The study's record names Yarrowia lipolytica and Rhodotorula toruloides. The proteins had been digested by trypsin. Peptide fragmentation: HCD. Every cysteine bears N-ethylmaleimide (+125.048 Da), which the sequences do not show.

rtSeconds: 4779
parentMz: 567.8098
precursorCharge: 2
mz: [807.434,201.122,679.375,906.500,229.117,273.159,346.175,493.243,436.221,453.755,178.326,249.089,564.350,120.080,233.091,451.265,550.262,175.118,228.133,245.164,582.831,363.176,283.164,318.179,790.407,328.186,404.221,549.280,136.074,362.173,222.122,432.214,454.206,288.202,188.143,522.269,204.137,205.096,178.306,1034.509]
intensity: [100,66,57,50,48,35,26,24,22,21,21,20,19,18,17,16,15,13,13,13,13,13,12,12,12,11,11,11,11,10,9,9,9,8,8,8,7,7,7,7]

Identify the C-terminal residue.
Arginine, i.e. R.

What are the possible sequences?
- DLVQDLYLR | near certain, 99%

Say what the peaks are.
ion	m/z
imm. Y	136.074
y1	175.118
a2	201.122
internal VQ	228.133
b2	229.117
y2	288.202
b3	328.186
y6++	404.221
y3	451.265
y7++	453.755
y4	564.350
y5	679.375
y6-NH3	790.407
y6	807.434
y7	906.500

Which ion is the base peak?
mz=807.434; ion=y6; description=the last 6 residues (QDLYLR), charge 1+